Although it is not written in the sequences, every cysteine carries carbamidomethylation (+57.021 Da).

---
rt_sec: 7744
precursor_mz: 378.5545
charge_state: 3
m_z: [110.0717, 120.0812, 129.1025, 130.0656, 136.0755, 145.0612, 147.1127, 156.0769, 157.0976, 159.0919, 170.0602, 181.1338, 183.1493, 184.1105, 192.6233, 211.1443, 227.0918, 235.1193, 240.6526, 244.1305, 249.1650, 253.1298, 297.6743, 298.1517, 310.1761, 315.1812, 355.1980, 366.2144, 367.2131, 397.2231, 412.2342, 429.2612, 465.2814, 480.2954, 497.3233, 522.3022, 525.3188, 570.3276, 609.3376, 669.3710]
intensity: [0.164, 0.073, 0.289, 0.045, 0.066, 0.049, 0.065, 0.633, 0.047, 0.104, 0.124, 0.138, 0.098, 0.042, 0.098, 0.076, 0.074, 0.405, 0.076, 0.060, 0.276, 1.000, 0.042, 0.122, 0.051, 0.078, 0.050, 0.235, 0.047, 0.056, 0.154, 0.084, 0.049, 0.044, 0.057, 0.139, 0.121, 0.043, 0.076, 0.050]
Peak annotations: y1 156.0769; y2 253.1298; y3 366.2144; y4 465.2814; y5 522.3022; y6 609.3376; b2 315.1812; b3 412.2342; b4 525.3188; b6 669.3710; y2-H2O 235.1193; b2-NH3 298.1517; b5-H2O^2 297.6743; a4 497.3233; int. GV-CO 129.1025; int. SG 145.0612; int. GV 157.0976; int. PI-CO 183.1493; int. PI 211.1443; int. SGV 244.1305; int. PISG 355.1980; int. WPI 397.2231; Imm-H 110.0717; Imm-W 159.0919
Suggested sequence: KWPISGVLPH (confident)
Modified residues: none; Elemental formula: C55H84N14O12; Monoisotopic mass: 1132.6393 Da; Cleavages seen: 8 of 9; Protein: GDH/6PGL endoplasmic bifunctional protein (H6PD, O95479); Taxon: Homo sapiens; Precursor neutral mass: 1132.642 Da; Residues whose order the peaks leave open: K1-W2

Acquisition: Origin (species): Homo sapiens. Acquired with HCD fragmentation.